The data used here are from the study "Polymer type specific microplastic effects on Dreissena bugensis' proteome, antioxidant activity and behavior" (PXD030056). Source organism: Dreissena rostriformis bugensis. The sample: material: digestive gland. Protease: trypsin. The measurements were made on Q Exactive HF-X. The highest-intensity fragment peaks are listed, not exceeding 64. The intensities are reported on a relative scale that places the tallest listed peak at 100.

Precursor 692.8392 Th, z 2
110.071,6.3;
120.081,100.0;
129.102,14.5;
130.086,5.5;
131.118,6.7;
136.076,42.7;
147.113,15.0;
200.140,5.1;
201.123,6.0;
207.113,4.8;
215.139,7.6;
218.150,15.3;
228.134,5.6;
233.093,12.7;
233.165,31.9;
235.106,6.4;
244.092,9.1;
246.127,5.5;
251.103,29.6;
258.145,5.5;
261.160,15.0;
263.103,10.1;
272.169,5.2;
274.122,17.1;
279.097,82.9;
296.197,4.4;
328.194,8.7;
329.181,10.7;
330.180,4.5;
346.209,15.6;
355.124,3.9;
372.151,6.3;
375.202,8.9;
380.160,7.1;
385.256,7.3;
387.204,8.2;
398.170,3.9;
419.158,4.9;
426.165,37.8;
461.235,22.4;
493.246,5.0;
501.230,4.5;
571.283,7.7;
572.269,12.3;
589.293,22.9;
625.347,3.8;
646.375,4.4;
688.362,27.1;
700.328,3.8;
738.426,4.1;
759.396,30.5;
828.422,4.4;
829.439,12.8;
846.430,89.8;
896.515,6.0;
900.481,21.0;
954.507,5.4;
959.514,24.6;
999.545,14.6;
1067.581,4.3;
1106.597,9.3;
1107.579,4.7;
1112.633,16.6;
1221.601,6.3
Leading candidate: YDFLSAVQDQAK
Confidence: 99%
Mods: none
Error: -2.3 ppm
Protein: alpha-mannosidase (DPMN_035724, A0A9D4M9P2)
Residues: 587-598
Measured neutral mass: 1383.664 Da
Peptide ends: one end was not made by the enzyme
Fragment annotation:
110.071,6.3 [n/a];
120.081,100.0 [F immonium];
129.102,14.5 [y1-H2O];
130.086,5.5 [y1-NH3];
131.118,6.7 [n/a];
136.076,42.7 [Y immonium];
147.113,15.0 [y1];
200.140,5.1 [y2-H2O];
201.123,6.0 [y2-NH3];
207.113,4.8 [n/a];
215.139,7.6 [n/a];
218.150,15.3 [y2];
228.134,5.6 [int VQ];
233.093,12.7 [n/a];
233.165,31.9 [int FL-CO];
235.106,6.4 [int DF-CO];
244.092,9.1 [int QD];
246.127,5.5 [n/a];
251.103,29.6 [a2];
258.145,5.5 [int SAV];
261.160,15.0 [int FL];
263.103,10.1 [int DF];
272.169,5.2 [n/a];
274.122,17.1 [n/a];
279.097,82.9 [b2];
296.197,4.4 [n/a];
328.194,8.7 [n/a];
329.181,10.7 [y3-NH3];
330.180,4.5 [n/a];
346.209,15.6 [y3];
355.124,3.9 [n/a];
372.151,6.3 [int QDQ];
375.202,8.9 [n/a];
380.160,7.1 [n/a];
385.256,7.3 [n/a];
387.204,8.2 [n/a];
398.170,3.9 [a3];
419.158,4.9 [n/a];
426.165,37.8 [b3];
461.235,22.4 [y4];
493.246,5.0 [n/a];
501.230,4.5 [n/a];
571.283,7.7 [y5-H2O];
572.269,12.3 [y5-NH3];
589.293,22.9 [y5];
625.347,3.8 [n/a];
646.375,4.4 [n/a];
688.362,27.1 [y6];
700.328,3.8 [n/a];
738.426,4.1 [n/a];
759.396,30.5 [y7];
828.422,4.4 [y8-H2O];
829.439,12.8 [n/a];
846.430,89.8 [y8];
896.515,6.0 [n/a];
900.481,21.0 [n/a];
954.507,5.4 [n/a];
959.514,24.6 [y9];
999.545,14.6 [n/a];
1067.581,4.3 [n/a];
1106.597,9.3 [n/a];
1107.579,4.7 [n/a];
1112.633,16.6 [n/a];
1221.601,6.3 [y11]